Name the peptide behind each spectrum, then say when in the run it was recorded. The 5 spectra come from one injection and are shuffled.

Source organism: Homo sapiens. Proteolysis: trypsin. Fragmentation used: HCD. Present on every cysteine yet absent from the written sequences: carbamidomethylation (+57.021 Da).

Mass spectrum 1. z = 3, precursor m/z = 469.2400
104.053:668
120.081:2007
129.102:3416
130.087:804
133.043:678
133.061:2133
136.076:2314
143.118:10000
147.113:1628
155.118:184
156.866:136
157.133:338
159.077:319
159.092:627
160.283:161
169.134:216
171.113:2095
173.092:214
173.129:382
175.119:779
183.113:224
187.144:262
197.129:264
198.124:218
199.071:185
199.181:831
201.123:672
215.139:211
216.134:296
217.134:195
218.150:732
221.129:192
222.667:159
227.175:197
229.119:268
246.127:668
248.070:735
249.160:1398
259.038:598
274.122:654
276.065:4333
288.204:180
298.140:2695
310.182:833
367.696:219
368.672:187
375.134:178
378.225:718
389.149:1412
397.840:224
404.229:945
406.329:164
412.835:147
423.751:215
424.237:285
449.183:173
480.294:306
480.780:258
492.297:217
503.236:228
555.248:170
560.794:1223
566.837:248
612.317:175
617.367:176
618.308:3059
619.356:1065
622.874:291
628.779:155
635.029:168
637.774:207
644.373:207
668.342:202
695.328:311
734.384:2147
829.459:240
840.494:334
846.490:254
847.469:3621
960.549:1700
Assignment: AVDCLLDSKWAK
P(correct): 90%
Marked peaks: 147.113 is y1; 218.150 is y2; 404.229 is y3; 619.356 is y5; 310.182 is y5++; 734.384 is y6; 367.696 is y6++; 847.469 is y7; 424.237 is y7++; 960.549 is y8; 480.780 is y8++; 560.794 is y9++; 618.308 is y10++; 171.113 is b2; 129.102 is y1-H2O; 130.087 is y1-NH3; 201.123 is y2-NH3; 829.459 is y7-H2O; 143.118 is a2; 198.124 is int. SK-H2O; 199.181 is int. LL-CO; 216.134 is int. SK; 227.175 is int. LL; 229.119 is int. LD; 246.127 is int. CL-CO; 248.070 is int. DC-CO; 274.122 is int. CL; 276.065 is int. DC; 375.134 is int. VDC; 389.149 is int. DCL; 133.043 is immonium C(cam); 159.092 is immonium W
Retention time: 77.8 min

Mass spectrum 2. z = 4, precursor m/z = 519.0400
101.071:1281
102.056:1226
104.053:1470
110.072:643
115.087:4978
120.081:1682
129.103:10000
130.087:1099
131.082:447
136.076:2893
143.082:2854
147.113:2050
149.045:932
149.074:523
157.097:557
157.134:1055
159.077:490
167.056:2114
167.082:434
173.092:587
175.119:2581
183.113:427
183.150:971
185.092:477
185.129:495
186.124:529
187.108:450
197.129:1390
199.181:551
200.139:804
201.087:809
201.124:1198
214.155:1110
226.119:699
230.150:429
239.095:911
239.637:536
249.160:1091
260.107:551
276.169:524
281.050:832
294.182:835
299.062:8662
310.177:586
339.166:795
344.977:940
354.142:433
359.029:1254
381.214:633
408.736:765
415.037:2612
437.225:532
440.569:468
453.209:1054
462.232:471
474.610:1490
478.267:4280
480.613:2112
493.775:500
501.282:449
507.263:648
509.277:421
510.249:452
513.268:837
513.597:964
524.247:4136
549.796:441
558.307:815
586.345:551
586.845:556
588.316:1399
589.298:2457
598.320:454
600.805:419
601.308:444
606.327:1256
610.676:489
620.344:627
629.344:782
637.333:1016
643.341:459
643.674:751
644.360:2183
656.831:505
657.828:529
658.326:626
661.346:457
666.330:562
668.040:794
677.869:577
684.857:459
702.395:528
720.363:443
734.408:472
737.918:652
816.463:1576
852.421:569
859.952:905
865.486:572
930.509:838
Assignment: AATTKADKDIKNPIQPSFK
P(correct): 99%
Marked peaks: 147.113 is y1; 294.182 is y2; 381.214 is y3; 478.267 is y4; 239.637 is y4++; 606.327 is y5; 816.463 is y7; 408.736 is y7++; 930.509 is y8; 586.345 is y10++; 610.676 is y16+++; 644.360 is y17+++; 668.040 is y18+++; 501.282 is y18++++; 143.082 is b2; 629.344 is b12++; 677.869 is b13++; 734.408 is b14++; 129.103 is y1-H2O; 130.087 is y1-NH3; 276.169 is y2-H2O; 588.316 is y5-H2O; 589.298 is y5-NH3; 226.119 is b3-H2O; 620.344 is b12-H2O++; 115.087 is a2; 101.071 is immonium Q; 120.081 is immonium F; 586.845 is y10++ isotope
Retention time: 36.0 min

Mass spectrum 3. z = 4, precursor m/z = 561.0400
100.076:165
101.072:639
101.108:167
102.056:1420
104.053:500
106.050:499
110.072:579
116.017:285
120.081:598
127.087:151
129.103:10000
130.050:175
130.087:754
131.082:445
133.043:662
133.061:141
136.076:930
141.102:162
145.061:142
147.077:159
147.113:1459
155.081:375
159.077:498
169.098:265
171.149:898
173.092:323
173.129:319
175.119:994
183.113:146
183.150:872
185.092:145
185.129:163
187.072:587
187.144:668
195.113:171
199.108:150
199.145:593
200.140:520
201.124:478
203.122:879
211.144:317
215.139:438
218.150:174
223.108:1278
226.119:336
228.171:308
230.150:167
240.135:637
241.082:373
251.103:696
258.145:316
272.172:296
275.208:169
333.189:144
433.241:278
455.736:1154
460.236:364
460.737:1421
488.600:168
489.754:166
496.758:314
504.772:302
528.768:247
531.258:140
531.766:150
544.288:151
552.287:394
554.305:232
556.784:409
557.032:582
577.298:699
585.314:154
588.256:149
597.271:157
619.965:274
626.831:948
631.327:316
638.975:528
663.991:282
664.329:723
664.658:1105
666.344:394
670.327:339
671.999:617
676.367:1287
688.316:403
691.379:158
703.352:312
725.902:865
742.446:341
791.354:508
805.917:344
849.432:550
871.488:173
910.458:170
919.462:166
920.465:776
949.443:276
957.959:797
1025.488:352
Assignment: KVVGCSCVVVKDYGKESQAK
P(correct): 99%
Marked peaks: 147.113 is y1; 218.150 is y2; 433.241 is y4; 910.458 is y8; 455.736 is y8++; 1025.488 is y9; 577.298 is y10++; 626.831 is y11++; 676.367 is y12++; 725.902 is y13++; 805.917 is y14++; 849.432 is y15++; 619.965 is y16+++; 957.959 is y17++; 638.975 is y17+++; 671.999 is y18+++; 228.171 is b2; 544.288 is b5; 631.327 is b6; 791.354 is b7; 666.344 is b12++; 129.103 is y1-H2O; 130.087 is y1-NH3; 200.140 is y2-H2O; 201.124 is y2-NH3; 949.443 is y17-NH3++; 211.144 is b2-NH3; 101.108 is a1; 556.784 is p-NH3++++; 101.072 is immonium Q; 102.056 is immonium E; 133.043 is immonium C(cam); 136.076 is immonium Y; 557.032 is p-NH3++++ isotope
Retention time: 24.9 min

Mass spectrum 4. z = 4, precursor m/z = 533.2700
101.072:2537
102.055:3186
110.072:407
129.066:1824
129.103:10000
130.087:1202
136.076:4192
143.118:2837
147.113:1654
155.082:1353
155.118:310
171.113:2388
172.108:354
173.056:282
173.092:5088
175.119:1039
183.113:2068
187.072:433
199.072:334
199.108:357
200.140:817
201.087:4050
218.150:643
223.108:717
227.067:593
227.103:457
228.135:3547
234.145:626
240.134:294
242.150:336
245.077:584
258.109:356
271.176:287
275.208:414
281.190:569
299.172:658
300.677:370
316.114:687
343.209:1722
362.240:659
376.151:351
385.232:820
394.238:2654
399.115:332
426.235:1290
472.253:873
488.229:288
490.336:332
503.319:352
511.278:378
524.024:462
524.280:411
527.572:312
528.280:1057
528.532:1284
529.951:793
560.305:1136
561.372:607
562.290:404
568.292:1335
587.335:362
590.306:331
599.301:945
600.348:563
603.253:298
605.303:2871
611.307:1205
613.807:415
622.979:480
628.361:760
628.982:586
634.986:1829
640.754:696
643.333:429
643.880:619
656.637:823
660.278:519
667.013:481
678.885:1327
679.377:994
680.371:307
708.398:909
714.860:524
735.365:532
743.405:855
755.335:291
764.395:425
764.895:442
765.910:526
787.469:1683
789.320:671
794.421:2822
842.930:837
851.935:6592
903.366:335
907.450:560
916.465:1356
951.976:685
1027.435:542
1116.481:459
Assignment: GAVAEDGDELRTEPEAKKSK
P(correct): 90%
Marked peaks: 147.113 is y1; 234.145 is y2; 362.240 is y3; 490.336 is y4; 561.372 is y5; 281.190 is y5++; 787.469 is y7; 394.238 is y7++; 587.335 is y10++; 643.880 is y11++; 708.398 is y12++; 765.910 is y13++; 794.421 is y14++; 529.951 is y14+++; 851.935 is y15++; 568.292 is y15+++; 916.465 is y16++; 611.307 is y16+++; 951.976 is y17++; 634.986 is y17+++; 129.066 is b2; 228.135 is b3; 299.172 is b4; 129.103 is y1-H2O; 130.087 is y1-NH3; 385.232 is y7-H2O++; 842.930 is y15-H2O++; 907.450 is y16-H2O++; 101.072 is a2; 200.140 is a3; 271.176 is a4; 242.150 is int. AVA; 316.114 is int. AED; 426.235 is int. PEAK; 102.055 is immonium E
Retention time: 19.9 min

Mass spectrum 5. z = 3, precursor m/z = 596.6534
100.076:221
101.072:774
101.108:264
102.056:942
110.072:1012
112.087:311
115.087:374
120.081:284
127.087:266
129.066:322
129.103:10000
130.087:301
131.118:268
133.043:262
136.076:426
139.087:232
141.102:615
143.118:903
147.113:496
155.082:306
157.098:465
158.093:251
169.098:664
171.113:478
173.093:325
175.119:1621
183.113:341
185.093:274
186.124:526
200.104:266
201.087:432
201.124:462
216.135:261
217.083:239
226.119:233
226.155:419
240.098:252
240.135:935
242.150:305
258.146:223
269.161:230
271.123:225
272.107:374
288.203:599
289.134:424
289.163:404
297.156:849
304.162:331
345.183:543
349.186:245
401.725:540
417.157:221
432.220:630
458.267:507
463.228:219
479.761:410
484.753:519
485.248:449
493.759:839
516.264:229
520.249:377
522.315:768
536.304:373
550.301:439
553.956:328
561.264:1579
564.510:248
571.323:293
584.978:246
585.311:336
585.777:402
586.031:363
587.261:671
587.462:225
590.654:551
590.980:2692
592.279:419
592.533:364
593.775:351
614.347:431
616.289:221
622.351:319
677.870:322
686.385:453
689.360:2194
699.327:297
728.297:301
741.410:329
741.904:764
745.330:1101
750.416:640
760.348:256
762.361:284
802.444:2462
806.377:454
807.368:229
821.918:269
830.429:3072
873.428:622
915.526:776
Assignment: KCQQAEKILKEQER
P(correct): 99%
Marked peaks: 175.119 is y1; 304.162 is y2; 432.220 is y3; 561.264 is y4; 689.360 is y5; 345.183 is y5++; 802.444 is y6; 401.725 is y6++; 915.526 is y7; 458.267 is y7++; 522.315 is y8++; 622.351 is y10++; 686.385 is y11++; 750.416 is y12++; 830.429 is y13++; 553.956 is y13+++; 289.134 is b2; 616.289 is b5; 745.330 is b6; 873.428 is b7; 493.759 is b8++; 550.301 is b9++; 614.347 is b10++; 158.093 is y1-NH3; 677.870 is y11-NH3++; 741.410 is y12-H2O++; 741.904 is y12-NH3++; 821.918 is y13-NH3++; 271.123 is b2-H2O; 272.107 is b2-NH3; 484.753 is b8-H2O++; 485.248 is b8-NH3++; 101.108 is a1; 590.654 is p-H2O+++; 590.980 is p-NH3+++; 173.093 is int. AE-CO; 200.104 is int. QA; 201.087 is int. AE; 240.135 is int. EK-H2O; 258.146 is int. EK; 417.157 is int. CQQ; 101.072 is immonium Q; 102.056 is immonium E; 112.087 is immonium R-NH3; 133.043 is immonium C(cam)
Retention time: 19.4 min